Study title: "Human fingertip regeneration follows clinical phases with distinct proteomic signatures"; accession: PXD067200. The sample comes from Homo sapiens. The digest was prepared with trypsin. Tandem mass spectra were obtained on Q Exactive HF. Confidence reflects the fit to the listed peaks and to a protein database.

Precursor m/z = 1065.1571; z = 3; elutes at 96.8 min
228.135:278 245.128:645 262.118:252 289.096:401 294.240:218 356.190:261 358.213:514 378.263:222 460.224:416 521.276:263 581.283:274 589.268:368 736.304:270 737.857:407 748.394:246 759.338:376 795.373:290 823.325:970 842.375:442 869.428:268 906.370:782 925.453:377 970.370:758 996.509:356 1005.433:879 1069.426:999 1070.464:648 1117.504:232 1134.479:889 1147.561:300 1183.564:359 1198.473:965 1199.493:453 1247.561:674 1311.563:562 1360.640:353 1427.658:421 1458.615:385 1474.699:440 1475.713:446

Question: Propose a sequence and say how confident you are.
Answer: FPLYNLGFGHNVDFNFLEVM[Oxidation]SM[Oxidation]ENNGR, 99%

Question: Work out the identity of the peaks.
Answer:
460.224 y4
589.268 y5
736.304 y6
823.325 y7
970.370 y8
1069.426 y9
1198.473 y10
1311.563 y11
1458.615 y12
245.128 b2
358.213 b3
521.276 b4
748.394 b6
1474.699 b13
737.857 b13++
759.338 y7-CH4SO
906.370 y8-CH4SO
1005.433 y9-CH4SO
1134.479 y10-CH4SO
1247.561 y11-CH4SO
228.135 int(NL)
262.118 int(FN)
1475.713 b13 M+1

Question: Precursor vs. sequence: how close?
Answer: Against the calculated m/z of 1065.1551, the error is +1.9 ppm.

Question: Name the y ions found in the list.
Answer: y4, y5, y6, y7, y8, y9, y10, y11 and y12.

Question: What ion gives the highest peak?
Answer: The identity of the m/z 1069.426 peak is y9: the last 9 residues (VMSMENNGR), charge 1+.

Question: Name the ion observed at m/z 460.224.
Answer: Identity of m/z 460.224: y4 - the last 4 residues (NNGR), charge 1+.